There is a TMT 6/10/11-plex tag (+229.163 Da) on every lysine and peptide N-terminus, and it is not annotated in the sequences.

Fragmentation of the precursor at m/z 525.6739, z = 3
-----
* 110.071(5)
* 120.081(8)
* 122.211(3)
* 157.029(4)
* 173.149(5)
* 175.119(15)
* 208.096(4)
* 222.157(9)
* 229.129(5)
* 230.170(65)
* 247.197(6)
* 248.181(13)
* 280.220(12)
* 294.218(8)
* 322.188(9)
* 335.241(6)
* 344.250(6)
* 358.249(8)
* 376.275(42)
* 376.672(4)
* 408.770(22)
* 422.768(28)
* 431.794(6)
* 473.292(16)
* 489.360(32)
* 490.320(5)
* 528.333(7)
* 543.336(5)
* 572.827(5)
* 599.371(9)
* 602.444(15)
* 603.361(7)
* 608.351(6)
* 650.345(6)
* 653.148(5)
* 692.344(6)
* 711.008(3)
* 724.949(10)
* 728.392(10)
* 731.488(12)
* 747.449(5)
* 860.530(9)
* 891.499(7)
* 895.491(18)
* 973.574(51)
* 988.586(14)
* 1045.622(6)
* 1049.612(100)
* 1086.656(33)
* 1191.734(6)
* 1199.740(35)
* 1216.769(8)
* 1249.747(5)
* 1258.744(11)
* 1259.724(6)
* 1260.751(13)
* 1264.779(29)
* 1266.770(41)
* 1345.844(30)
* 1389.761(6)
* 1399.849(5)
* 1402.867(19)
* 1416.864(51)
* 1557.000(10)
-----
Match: KQEELLK
Match confidence: almost certain, 98%
Other candidates: nothing close
PTMs: only the fixed ones | Chemical formula: C63[13C]12H130N13[15N]3O19 | Calculated mass: 1574.0012 Da | Mass error: -0.8 ppm | Share of listed intensity explained: 36% | Backbone bonds with an ion: 6 of 6 | Precursor neutral mass: 1574.000 Da
Labelled peaks:
- intact tag, 230.170
- b1++, 294.218
- b2++, 358.249
- y1, 376.275
- b3++, 422.768
- y2, 489.360
- y3, 602.444
- y4, 731.488
- y5, 860.530
- b4, 973.574
- y6, 988.586
- b5, 1086.656
- b6, 1199.740

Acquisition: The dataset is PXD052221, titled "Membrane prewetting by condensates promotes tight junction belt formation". Sample origin: Canis lupus familiaris. Experimental condition: strain: MDCK-II. The protease used was trypsin. Instrument for these spectra: Orbitrap Fusion Lumos.